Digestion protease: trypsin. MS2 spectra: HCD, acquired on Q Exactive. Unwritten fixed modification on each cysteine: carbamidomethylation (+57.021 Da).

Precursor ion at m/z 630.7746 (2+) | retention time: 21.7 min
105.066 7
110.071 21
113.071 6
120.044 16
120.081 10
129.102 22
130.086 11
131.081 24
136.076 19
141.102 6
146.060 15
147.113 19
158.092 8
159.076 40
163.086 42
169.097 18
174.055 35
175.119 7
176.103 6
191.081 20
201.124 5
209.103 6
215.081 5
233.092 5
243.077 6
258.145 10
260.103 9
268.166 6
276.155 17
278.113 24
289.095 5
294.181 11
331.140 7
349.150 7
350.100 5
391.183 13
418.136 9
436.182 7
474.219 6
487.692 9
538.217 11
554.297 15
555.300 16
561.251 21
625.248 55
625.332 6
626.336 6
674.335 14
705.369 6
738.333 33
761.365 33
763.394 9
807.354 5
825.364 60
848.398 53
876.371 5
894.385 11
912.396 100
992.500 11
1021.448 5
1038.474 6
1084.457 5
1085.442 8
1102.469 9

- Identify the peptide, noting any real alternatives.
  ASW[+3.9949]SSLSM[+15.9949]DEK
Certainty: fairly confident

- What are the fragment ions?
  - 912.396: y8
- 825.364: y7
- 625.248: y5
- 848.398: y8-CH4SO
- 159.076: b2
- 761.365: y7-CH4SO
- 738.333: y6
- 278.113: SW[+3.9949] internal
- 131.081: a2
- 129.102: y1-H2O
- 561.251: y5-CH4SO
- 147.113: y1
- 276.155: y2
- 674.335: y6-CH4SO
- 391.183: y3
- 538.217: y4
- 130.086: y1-NH3
- 894.385: y8-H2O
- 258.145: y2-H2O
- 1102.469: y9
- 260.103: SW[+3.9949]-H2O internal
- 1085.442: y9-NH3
- 349.150: b3
- 331.140: b3-H2O
- 436.182: b4
- 1038.474: y9-CH4SO
- 474.219: y4-CH4SO
- 201.124: SL internal
- 1084.457: y9-H2O
- 807.354: y7-H2O
- 350.100: SM[+15.9949]D internal

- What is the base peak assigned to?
  At m/z 912.396: y8, corresponding to the last 8 residues (SSLSMDEK), charge 1+.